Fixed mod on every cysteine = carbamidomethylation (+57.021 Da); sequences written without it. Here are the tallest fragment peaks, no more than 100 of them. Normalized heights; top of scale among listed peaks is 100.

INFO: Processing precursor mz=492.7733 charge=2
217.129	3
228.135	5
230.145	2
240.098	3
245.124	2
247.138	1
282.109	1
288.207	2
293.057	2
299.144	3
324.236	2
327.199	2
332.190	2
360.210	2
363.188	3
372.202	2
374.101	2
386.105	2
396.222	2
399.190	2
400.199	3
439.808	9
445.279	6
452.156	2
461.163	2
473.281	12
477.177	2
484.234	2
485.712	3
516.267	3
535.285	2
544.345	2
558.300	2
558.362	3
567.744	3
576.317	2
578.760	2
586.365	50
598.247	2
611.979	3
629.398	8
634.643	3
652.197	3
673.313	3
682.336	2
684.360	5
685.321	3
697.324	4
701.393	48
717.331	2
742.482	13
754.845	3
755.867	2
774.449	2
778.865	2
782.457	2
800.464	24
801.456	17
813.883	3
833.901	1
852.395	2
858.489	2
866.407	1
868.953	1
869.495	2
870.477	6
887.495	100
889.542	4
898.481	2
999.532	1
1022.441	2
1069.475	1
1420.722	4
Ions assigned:
- 288.207: y2
- 473.281: y4
- 586.365: y5
- 701.393: y6
- 800.464: y7
- 887.495: y8
- 399.190: b4
- 684.360: y6-NH3
- 782.457: y7-H2O
- 869.495: y8-H2O
- 870.477: y8-NH3
- 228.135: NI internal
Possible peptides: {"PSVDIANIR": "99%"}
Modifications: none; Calculated mass: 983.5400 Da; Precursor mass error: -8.1 ppm; Share of listed intensity explained: 59%; Backbone bonds with an ion: 6 of 8; Specificity: one end was not made by the enzyme; Order not shown by the fragments: A6-N7, I8-R9

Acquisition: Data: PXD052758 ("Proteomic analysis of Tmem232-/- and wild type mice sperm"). This one is from Mus musculus. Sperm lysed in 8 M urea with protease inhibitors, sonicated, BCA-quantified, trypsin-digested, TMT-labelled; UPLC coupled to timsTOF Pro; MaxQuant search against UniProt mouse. Recorded for this sample: material: sperm from caudal epididymis; time: 8 weeks old; multiplexed genotypes: Tmem232 knockout and wild type. Protease: trypsin. For these measurements the instrument was timsTOF Pro. Fragment peaks have been charge-reduced to 1+ wherever their charge could be determined.